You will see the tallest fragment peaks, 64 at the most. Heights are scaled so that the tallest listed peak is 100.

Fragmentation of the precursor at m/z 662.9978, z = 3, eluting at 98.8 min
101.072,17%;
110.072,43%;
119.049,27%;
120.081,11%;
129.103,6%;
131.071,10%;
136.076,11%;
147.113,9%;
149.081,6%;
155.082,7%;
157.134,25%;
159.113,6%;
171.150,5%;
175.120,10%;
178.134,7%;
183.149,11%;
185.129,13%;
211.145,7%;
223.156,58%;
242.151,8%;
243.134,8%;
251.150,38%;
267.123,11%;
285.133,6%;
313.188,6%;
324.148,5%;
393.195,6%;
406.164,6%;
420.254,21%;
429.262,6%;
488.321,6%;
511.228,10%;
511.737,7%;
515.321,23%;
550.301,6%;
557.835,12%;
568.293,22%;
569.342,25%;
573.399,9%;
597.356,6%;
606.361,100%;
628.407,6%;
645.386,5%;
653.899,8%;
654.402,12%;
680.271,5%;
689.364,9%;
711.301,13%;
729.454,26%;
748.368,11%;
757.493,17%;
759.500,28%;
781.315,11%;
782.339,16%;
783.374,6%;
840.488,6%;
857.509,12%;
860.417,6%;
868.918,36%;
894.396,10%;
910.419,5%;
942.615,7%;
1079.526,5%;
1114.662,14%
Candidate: HIPGSPFTAK[Carbamidomethyl]ITGDDSMR (toss-up, 40%); or other (toss-up, 60%)
Precursor neutral mass: 1985.972 Da
Explained peaks:
101.072,17% ?;
110.072,43% immonium H;
119.049,27% ?;
120.081,11% immonium F;
129.103,6% ?;
131.071,10% ?;
136.076,11% ?;
147.113,9% ?;
149.081,6% ?;
155.082,7% ?;
157.134,25% ?;
159.113,6% ?;
171.150,5% ?;
175.120,10% y1;
178.134,7% ?;
183.149,11% ?;
185.129,13% ?;
211.145,7% ?;
223.156,58% a2;
242.151,8% ?;
243.134,8% ?;
251.150,38% b2;
267.123,11% ?;
285.133,6% ?;
313.188,6% ?;
324.148,5% ?;
393.195,6% y3;
406.164,6% ?;
420.254,21% ?;
429.262,6% ?;
488.321,6% ?;
511.228,10% ?;
511.737,7% ?;
515.321,23% ?;
550.301,6% ?;
557.835,12% ?;
568.293,22% ?;
569.342,25% ?;
573.399,9% ?;
597.356,6% ?;
606.361,100% ?;
628.407,6% ?;
645.386,5% ?;
653.899,8% ?;
654.402,12% ?;
680.271,5% y6;
689.364,9% ?;
711.301,13% ?;
729.454,26% ?;
748.368,11% y13^2+;
757.493,17% ?;
759.500,28% ?;
781.315,11% y7;
782.339,16% ?;
783.374,6% y14-NH3^2+;
840.488,6% ?;
857.509,12% ?;
860.417,6% y16-NH3^2+;
868.918,36% y16^2+;
894.396,10% y8;
910.419,5% ?;
942.615,7% ?;
1079.526,5% y9;
1114.662,14% ?

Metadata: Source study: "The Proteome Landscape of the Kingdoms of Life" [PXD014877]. Sample details: organism: Gallus gallus; fraction: high-pH fraction 7. Protein digestion was performed with trypsin. Run on Q Exactive, fragmented with HCD.